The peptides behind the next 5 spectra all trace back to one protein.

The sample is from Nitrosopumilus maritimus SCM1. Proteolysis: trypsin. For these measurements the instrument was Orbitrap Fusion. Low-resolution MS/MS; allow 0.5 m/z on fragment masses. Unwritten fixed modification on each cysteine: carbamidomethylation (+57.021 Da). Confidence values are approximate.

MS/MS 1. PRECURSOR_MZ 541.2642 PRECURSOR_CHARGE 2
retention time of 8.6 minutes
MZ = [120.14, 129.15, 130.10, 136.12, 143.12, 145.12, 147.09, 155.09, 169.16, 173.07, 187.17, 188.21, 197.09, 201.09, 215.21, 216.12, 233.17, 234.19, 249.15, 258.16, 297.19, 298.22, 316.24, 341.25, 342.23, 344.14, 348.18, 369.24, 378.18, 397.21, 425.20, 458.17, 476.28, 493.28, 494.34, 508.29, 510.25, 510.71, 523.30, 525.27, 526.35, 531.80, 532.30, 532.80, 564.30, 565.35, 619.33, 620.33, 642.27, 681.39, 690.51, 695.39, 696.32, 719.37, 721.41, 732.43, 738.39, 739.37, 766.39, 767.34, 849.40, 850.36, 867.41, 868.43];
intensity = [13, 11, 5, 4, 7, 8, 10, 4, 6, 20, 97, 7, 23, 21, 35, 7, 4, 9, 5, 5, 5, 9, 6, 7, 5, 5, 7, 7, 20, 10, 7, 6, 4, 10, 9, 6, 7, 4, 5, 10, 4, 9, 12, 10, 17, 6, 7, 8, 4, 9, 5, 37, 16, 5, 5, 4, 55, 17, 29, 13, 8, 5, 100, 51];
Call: [+42.0106]-TAEGGVQYSK (0.99)
Identified fragments:
mz,ion
129.15,y1-H2O
136.12,Imm-Y
147.09,y1
187.17,a2
197.09,b2-H2O
215.21,b2
234.19,y2
316.24,a3
341.25,y6++
344.14,b3
397.21,y3
458.17,b5
508.29,y4-NH3
525.27,y4
526.35,y4 isotope
532.30,precursor-H2O++
681.39,y6
721.41,y7-NH3
738.39,y7
739.37,y7 isotope
849.40,y8-H2O
867.41,y8
868.43,y8 isotope

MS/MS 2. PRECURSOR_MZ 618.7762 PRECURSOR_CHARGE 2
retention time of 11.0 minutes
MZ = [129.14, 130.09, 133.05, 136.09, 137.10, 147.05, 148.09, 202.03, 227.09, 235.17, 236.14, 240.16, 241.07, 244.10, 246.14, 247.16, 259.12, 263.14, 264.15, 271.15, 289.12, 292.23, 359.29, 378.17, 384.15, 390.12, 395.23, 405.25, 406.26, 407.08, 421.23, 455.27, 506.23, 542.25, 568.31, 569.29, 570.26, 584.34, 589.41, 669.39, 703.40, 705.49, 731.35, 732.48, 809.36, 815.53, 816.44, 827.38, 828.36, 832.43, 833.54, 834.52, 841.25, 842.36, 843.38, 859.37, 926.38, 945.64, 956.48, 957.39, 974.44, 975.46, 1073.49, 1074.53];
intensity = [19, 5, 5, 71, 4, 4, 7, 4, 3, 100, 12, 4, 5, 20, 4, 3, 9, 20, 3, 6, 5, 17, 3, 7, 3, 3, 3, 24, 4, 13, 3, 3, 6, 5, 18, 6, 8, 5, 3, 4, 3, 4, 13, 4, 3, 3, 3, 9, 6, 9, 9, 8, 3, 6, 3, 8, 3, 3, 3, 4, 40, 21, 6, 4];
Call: YVDQYYKEE (0.99)
Identified fragments:
mz,ion
148.09,y1
235.17,a2
259.12,y2-H2O
263.14,b2
378.17,b3
405.25,y3
406.26,y3 isotope
506.23,b4
568.31,y4
569.29,y4 isotope
669.39,b5
731.35,y5
732.48,y5 isotope
832.43,b6
842.36,y6-NH3
843.38,y6-NH3 isotope
859.37,y6
956.48,y7-H2O
957.39,y7-NH3
974.44,y7
975.46,y7 isotope
1073.49,y8
1074.53,y8 isotope

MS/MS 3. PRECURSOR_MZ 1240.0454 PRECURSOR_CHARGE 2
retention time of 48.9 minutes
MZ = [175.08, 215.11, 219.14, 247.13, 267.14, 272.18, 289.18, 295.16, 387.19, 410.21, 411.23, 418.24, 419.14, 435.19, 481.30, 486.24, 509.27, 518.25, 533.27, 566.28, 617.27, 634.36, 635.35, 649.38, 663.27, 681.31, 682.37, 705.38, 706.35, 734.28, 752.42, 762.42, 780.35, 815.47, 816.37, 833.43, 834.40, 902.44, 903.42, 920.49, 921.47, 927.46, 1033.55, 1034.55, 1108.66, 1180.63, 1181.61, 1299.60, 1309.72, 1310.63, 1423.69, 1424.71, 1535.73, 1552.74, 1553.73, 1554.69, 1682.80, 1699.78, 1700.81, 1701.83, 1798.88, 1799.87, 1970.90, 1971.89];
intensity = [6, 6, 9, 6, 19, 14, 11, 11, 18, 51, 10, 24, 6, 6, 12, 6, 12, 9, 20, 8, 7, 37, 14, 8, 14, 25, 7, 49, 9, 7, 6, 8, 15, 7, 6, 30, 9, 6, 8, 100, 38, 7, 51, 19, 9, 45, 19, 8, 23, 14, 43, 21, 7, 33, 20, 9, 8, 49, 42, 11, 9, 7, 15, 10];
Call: YMDVGDVFENEFLSQATDENR (0.99)
Identified fragments:
mz,ion
175.08,y1
267.14,a2
272.18,y2-NH3
289.18,y2
295.16,b2
410.21,b3
411.23,b3 isotope
418.24,y3
419.14,y3 isotope
481.30,a4
509.27,b4
533.27,y4
566.28,b5
617.27,y5-NH3
634.36,y5
635.35,y5 isotope
663.27,b6-H2O
681.31,b6
682.37,b6 isotope
705.38,y6
706.35,y6 isotope
752.42,a7
762.42,b7-H2O
780.35,b7
815.47,y7-H2O
833.43,y7
834.40,y7 isotope
902.44,y8-H2O
903.42,y8-NH3
920.49,y8
921.47,y8 isotope
927.46,b8
1033.55,y9
1034.55,y9 isotope
1180.63,y10
1181.61,y10 isotope
1299.60,b11
1309.72,y11
1310.63,y11 isotope
1423.69,y12
1424.71,y12 isotope
1535.73,y13-NH3
1552.74,y13
1553.73,y13 isotope
1682.80,y14-NH3
1699.78,y14
1700.81,y14 isotope
1798.88,y15
1799.87,y15 isotope
1970.90,y17
1971.89,y17 isotope

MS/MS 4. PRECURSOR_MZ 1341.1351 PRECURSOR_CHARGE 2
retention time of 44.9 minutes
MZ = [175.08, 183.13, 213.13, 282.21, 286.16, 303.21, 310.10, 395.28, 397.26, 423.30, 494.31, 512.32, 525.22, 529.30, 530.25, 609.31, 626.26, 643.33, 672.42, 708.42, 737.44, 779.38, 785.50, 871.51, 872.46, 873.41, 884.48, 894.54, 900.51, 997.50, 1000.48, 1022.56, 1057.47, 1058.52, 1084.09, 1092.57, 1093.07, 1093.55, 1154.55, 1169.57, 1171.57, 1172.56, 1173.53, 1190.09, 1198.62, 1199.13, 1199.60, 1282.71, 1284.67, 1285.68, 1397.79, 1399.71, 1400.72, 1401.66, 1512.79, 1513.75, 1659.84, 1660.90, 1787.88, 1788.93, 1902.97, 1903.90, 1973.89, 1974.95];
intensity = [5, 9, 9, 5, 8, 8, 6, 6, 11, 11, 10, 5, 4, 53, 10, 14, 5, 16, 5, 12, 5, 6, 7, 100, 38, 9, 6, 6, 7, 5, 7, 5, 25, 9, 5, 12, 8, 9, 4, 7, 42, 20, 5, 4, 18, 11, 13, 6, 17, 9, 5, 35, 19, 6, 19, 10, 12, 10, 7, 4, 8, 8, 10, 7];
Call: DGLPDPIADQFIDINGEPMNPEQR (0.99)
Identified fragments:
mz,ion
175.08,y1
303.21,y2
512.32,y4-NH3
529.30,y4
530.25,y4 isotope
626.26,y5-NH3
643.33,y5
708.42,b7
779.38,b8
871.51,y7
872.46,y7 isotope
1000.48,y8
1022.56,b10
1057.47,y9
1058.52,y9 isotope
1092.57,y19++
1154.55,y10-NH3
1169.57,b11
1171.57,y10
1172.56,y10 isotope
1198.62,y21++
1282.71,b12
1284.67,y11
1285.68,y11 isotope
1397.79,b13
1399.71,y12
1400.72,y12 isotope
1512.79,y13
1513.75,y13 isotope
1659.84,y14
1660.90,y14 isotope
1787.88,y15
1788.93,y15 isotope
1902.97,y16
1903.90,y16 isotope
1973.89,y17
1974.95,y17 isotope

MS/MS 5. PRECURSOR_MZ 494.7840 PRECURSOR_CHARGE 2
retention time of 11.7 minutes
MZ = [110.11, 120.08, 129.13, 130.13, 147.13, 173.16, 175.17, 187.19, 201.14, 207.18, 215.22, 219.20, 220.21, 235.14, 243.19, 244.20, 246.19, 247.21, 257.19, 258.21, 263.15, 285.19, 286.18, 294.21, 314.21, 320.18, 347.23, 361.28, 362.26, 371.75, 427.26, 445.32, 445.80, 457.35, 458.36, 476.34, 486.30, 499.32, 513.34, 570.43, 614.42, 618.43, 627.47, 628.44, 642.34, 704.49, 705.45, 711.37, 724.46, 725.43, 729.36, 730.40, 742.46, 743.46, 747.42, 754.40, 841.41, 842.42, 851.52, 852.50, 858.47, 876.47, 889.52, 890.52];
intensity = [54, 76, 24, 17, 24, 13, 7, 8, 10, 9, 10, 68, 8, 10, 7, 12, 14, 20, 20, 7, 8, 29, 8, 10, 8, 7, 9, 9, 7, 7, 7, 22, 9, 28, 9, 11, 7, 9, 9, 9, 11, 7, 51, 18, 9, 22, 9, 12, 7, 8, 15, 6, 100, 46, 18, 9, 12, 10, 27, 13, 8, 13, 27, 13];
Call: VFDGLGRPK (0.99)
Identified fragments:
mz,ion
120.08,Imm-F
129.13,y1-H2O
147.13,y1
219.20,a2
244.20,y2
247.21,b2
314.21,y6++
362.26,b3
371.75,y7++
445.32,y8++
457.35,y4
458.36,y4 isotope
570.43,y5
627.47,y6
628.44,y6 isotope
724.46,y7-H2O
725.43,y7-NH3
742.46,y7
743.46,y7 isotope
889.52,y8
890.52,y8 isotope

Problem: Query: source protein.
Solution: A-type ATP synthase subunit B (atpB, A9A2Q9).

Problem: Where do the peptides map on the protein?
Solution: TAEGGVQYSK (2-11), VFDGLGRPK (93-101), DGLPDPIADQFIDINGEPMNPEQR (102-125), YMDVGDVFENEFLSQATDENR (405-425), YVDQYYKEE (453-461).

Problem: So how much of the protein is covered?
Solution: Together they cover 73 out of 461 residues (16%).